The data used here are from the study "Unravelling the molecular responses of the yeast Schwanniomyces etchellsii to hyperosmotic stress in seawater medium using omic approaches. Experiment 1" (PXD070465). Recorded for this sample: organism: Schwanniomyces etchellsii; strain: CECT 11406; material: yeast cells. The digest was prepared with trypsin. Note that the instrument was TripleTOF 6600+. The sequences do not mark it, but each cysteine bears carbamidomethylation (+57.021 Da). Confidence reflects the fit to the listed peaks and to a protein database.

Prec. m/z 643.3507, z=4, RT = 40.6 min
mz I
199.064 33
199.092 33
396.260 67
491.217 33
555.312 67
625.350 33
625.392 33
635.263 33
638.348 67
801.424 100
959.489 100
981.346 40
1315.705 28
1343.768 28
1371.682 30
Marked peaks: {"638.348": "y6", "801.424": "y7 +Y", "959.489": "y9 +GT", "1371.682": "y13"}
Rank 1: VLIMSSVVSLVASEPVGTYGYLASK (confidence 60%)
Observed mass: 2569.374 Da